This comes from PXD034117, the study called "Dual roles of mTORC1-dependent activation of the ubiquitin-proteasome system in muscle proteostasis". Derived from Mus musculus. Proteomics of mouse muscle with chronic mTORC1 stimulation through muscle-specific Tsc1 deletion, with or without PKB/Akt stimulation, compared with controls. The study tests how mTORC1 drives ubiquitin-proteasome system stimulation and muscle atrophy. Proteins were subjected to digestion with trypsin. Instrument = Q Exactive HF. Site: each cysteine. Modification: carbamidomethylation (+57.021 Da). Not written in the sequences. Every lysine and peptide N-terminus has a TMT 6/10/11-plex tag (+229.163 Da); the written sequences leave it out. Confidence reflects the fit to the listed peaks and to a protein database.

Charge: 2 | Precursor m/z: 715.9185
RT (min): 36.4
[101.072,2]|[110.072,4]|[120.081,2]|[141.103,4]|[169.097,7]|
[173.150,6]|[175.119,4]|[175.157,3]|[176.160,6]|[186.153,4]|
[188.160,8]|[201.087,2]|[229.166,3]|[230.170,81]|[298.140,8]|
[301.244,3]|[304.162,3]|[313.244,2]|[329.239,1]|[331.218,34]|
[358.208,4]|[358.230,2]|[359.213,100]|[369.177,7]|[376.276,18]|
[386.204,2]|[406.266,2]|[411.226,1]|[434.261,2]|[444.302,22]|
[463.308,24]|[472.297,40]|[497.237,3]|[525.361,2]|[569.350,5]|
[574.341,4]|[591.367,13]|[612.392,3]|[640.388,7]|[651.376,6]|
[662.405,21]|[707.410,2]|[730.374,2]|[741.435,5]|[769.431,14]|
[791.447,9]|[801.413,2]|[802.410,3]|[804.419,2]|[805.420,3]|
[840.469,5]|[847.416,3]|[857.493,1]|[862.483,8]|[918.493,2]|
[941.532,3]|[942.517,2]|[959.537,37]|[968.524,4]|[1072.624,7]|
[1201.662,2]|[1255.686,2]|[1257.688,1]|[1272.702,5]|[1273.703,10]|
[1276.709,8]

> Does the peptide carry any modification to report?
No, none to report.

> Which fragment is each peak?
376.28 -> y1+ +K | 463.31 -> y2+ +S | 591.37 -> y3+ +Q | 662.41 -> y4+ +A | 791.45 -> y5+ +E | 862.48 -> y6+ +A | 959.54 -> y7+ +P | 1072.62 -> y8+ +L | 359.21 -> b1+ +E | 472.30 -> b2+ +L | 569.35 -> b3+ +P | 640.39 -> b4+ +A | 769.43 -> b5+ +E | 840.47 -> b6+ +A | 968.52 -> b7+ +Q | 574.34 -> y3-NH3+ | 941.53 -> y7-H2O+ | 942.52 -> y7-NH3+ | 331.22 -> a1+ | 444.30 -> a2+ | 612.39 -> a4+ | 741.44 -> a5+ | 707.41 -> parent-NH3++ | 141.10 -> int. PA-CO | 169.10 -> int. PA | 201.09 -> int. AE | 298.14 -> int. PAE | 369.18 -> int. PAEA | 411.23 -> int. LPAE | 497.24 -> int. PAEAQ | 101.07 -> imm Q | 230.17 -> cleaved tag

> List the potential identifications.
ELPAEAQSK [99%]

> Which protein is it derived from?
Pyruvate dehydrogenase E1 component subunit beta, mitochondrial (Pdhb, Q9D051), residues 211 to 219.

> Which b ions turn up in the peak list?
b1, b2, b3, b4, b5, b6 and b7.

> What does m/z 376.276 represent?
m/z 376.276 is y1+: the last residue (K), charge 1+.

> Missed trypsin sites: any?
None were missed.